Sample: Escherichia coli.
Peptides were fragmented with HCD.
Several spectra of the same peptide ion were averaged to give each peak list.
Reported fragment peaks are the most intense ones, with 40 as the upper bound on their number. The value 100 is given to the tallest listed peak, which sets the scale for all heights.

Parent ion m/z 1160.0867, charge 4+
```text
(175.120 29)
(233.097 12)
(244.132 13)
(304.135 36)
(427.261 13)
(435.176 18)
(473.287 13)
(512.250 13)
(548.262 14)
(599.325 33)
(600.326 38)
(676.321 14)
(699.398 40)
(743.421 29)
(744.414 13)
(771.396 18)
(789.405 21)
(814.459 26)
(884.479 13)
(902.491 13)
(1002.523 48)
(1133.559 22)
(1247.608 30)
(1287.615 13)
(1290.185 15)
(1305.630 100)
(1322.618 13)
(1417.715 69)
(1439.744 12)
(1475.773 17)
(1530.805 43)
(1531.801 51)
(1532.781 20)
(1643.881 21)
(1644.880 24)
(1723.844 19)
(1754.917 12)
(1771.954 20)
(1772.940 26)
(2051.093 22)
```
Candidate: TASFLYALGWTQHSVGAQN(deam)IRTM(ox)AMIQLLLGNMGMAGGGVNALR, 0.50; TASFLYALGWTQHSVGAQN(deam)IRTMAM(ox)IQLLLGNMGMAGGGVNALR, 0.20; TASFLYALGWTQHSVGAQNIRTM(ox)AMIQLLLGN(deam)MGMAGGGVNALR, 0.15
These differ only in where the modification sits.
Source protein: Formate dehydrogenase-O major subunit (fdoG, P32176) | Position in protein: 403-446 | Species: Escherichia coli
Ion assignments (top candidate):
175.120 → y1
473.287 → y4
743.421 → y8
814.459 → y9
1002.523 → y11
1133.559 → y12
1247.608 → y13
1417.715 → y15
1530.805 → y16
1643.881 → y17
1771.954 → y18
1287.615 → y14-NH3
1754.917 → y18-NH3
244.132 → int SVG
744.414 → y8 iso1
1531.801 → y16 iso1
1532.781 → y16 iso2
1644.880 → y17 iso1
1772.940 → y18 iso1